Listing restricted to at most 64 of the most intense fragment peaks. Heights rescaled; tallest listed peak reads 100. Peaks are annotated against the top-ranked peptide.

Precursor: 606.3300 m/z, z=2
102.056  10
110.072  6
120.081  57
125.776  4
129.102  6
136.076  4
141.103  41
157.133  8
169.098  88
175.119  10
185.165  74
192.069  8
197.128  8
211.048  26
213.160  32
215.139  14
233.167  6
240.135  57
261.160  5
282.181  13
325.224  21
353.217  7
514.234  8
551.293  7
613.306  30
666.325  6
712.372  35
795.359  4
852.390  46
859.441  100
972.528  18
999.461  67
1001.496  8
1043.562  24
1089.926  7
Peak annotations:
175.119,y1
514.234,y4
613.306,y5
712.372,y6
859.441,y7
972.528,y8
1043.562,y9
169.098,b2
240.135,b3
353.217,b4
141.103,a2
325.224,a4
233.167,internal-IF-CO
261.160,internal-IF
282.181,internal-PAI
120.081,imm F
Call: APAIFVVQNN(-17.03)R (0.30); or APAIFVVQN(-17.03)NR (0.30); or APAIFVVQ(-17.03)NNR (0.10); or another sequence or form (0.30)
Measured neutral mass: 1210.645 Da

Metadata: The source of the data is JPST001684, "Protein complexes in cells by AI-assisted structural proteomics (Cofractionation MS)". Sample source (organism): Bacillus subtilis subsp. subtilis str. 168. Recorded for this sample: strain: 168. Cleaved with trypsin. The instrument was Q Exactive.